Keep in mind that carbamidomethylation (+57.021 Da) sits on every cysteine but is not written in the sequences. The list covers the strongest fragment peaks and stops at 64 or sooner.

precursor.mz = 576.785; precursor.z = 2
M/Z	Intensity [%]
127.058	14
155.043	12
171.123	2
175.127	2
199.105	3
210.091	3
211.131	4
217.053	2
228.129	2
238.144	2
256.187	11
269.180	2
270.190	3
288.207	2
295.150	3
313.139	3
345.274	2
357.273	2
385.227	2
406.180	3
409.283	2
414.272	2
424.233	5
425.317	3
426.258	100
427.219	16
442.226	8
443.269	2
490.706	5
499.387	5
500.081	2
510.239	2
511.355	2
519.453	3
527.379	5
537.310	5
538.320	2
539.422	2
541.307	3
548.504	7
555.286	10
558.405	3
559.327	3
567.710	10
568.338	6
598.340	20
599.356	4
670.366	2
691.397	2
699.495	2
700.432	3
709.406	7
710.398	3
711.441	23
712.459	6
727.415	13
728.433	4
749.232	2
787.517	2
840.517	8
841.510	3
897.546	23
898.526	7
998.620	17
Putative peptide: GPTGELGDPGPR
Conf.: 0.60
Peak assignments:
b6 555.286

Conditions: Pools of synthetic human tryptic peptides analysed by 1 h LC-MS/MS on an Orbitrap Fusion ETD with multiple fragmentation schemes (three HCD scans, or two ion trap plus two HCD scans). Recorded for this sample: run type: standard. Method used for fragmentation: HCD. The sample consists of synthetic peptides.